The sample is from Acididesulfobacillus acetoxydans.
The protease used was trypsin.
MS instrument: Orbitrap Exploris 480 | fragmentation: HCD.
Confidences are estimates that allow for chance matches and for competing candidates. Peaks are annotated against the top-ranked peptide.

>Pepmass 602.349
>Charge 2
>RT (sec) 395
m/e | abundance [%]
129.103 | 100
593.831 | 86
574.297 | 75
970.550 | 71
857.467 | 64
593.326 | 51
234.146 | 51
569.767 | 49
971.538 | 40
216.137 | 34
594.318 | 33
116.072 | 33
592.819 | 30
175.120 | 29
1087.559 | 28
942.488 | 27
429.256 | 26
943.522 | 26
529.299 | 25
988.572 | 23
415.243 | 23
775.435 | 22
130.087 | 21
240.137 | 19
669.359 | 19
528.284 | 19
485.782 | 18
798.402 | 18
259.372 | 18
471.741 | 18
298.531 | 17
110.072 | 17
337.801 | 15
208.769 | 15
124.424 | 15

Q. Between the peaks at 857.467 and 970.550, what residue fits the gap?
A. The difference is 113.083, which corresponds to leucine or isoleucine (L/I), residue mass 113.084.

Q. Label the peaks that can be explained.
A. 129.103 (y1-H2O+) | 130.087 (y1-NH3+) | 216.137 (b2+) | 234.146 (y2+) | 429.256 (b4+) | 485.782 (b9++) | 529.299 (b10++) | 593.831 (prec-NH3++) | 775.435 (y7+) | 857.467 (b8+) | 970.550 (b9+) | 971.538 (y9-NH3+) | 988.572 (y9+)

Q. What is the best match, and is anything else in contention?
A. SKGRPPAYLSK
Match probability: 99%

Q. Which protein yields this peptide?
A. CRISPR-associated protein Cas10/Cmr2, subtype III-B (DEACI_0433, A0A8S0XCT3), residues 177 to 187.

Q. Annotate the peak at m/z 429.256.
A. m/z 429.256 represents b4+, namely the first 4 residues (SKGR), charge 1+.

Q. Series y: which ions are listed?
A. y2, y7 and y9.

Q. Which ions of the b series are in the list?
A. b2, b4, b8, b9 and b10.